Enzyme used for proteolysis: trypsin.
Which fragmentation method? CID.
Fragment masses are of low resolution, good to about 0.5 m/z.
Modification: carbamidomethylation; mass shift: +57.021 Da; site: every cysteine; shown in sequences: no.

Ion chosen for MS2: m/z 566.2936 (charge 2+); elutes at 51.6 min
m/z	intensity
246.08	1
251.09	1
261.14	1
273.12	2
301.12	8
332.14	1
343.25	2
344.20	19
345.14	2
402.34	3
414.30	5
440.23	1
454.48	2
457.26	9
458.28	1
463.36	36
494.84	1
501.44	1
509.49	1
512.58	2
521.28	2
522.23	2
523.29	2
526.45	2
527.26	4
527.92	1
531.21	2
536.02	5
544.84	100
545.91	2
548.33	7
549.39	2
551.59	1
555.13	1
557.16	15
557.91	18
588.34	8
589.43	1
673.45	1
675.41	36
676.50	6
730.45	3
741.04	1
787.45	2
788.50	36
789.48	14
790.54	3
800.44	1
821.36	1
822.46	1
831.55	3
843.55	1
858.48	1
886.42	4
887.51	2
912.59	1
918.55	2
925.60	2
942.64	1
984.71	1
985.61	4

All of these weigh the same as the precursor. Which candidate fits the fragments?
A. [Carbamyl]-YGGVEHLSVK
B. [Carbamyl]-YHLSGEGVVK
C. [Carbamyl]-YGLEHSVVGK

B

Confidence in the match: strong
Peak assignments: 301.12 is b5++, 344.20 is b2, 402.34 is y4, 457.26 is b3, 458.28 is b3 iso1, 463.36 is y9++, 527.26 is b4-NH3, 531.21 is y5, 557.16 is p-H2O++, 588.34 is y6, 589.43 is y6 iso1, 675.41 is y7, 676.50 is y7 iso1, 730.45 is b6, 788.50 is y8, 789.48 is y8 iso1, 886.42 is b8, 887.51 is b8 iso1, 985.61 is b9